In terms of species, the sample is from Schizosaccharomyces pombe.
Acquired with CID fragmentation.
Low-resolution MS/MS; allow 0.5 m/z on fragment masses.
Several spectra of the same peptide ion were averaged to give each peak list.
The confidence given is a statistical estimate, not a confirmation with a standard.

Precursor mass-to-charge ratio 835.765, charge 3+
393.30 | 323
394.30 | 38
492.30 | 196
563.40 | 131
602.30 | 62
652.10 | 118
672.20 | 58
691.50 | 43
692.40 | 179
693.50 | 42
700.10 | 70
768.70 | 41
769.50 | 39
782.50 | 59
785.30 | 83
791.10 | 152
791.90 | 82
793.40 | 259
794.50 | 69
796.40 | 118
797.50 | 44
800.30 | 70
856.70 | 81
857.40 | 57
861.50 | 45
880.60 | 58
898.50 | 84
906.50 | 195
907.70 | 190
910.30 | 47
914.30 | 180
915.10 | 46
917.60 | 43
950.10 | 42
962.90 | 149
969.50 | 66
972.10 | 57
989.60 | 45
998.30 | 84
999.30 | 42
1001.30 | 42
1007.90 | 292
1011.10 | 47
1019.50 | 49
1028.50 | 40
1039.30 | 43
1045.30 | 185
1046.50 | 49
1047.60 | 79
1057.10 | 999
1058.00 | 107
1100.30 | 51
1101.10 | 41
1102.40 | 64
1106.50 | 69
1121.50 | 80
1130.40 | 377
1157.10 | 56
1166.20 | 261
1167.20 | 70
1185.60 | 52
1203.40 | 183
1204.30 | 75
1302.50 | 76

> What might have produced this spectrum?
  WTAQNALEMGTPVSLITEAVFAR	near certain

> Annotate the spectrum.
b20^2	1057.10
b21^2	1130.40
y3	393.30
b19^2	1007.90
b22^2	1166.20
y7	793.40
y4	492.30
y8	906.50
b9	1045.30
b11	1203.40
b8	914.30
y6	692.40
b18-H2O^2	962.90
y5	563.40
y15^2	796.40
y12^2	652.10
b17-H2O^2	898.50
b7	785.30
b11 iso1	1204.30
y10	1106.50
y7 iso1	794.50
b10	1102.40
b11^2	602.30
b6	672.20
b18^2	972.10
b9 iso1	1046.50
y9	1019.50
y17^2	917.60
y6 iso1	693.50
b9-NH3	1028.50
y3 iso1	394.30